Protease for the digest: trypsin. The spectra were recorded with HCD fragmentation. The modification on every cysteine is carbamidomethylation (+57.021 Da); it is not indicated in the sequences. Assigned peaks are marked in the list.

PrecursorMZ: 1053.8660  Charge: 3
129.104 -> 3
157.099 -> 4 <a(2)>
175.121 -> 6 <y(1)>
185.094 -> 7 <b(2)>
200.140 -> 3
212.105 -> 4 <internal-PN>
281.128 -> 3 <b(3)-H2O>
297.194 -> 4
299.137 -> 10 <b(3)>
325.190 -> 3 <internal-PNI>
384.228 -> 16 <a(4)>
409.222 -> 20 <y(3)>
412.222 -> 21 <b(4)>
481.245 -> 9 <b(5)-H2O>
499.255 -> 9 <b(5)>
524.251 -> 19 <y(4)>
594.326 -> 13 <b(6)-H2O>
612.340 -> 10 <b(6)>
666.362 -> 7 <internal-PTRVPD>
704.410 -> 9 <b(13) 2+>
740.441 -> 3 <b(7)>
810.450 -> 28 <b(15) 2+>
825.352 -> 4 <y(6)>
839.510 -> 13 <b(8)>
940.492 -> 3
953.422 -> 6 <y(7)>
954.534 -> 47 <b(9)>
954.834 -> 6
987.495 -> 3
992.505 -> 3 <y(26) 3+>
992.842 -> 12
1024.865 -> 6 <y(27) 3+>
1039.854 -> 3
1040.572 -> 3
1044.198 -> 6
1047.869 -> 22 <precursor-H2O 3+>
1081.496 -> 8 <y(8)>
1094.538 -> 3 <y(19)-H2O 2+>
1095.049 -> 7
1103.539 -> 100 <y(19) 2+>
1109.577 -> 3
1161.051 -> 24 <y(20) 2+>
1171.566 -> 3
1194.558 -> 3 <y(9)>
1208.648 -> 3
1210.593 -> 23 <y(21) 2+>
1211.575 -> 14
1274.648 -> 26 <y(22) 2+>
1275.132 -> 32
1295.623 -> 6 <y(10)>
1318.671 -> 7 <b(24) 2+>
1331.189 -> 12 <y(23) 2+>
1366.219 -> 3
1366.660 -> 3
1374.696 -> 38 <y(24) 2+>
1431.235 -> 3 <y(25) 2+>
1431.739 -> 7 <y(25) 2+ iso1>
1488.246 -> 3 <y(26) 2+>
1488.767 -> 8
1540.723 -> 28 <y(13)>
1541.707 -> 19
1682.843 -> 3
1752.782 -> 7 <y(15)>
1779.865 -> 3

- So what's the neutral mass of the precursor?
  Computed: 3158.576 Da. Method: (m/z − 1.00728) × 3.

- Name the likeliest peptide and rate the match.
  SPNISLKVDPTRVPDGSTTLQQWDDFSR - confident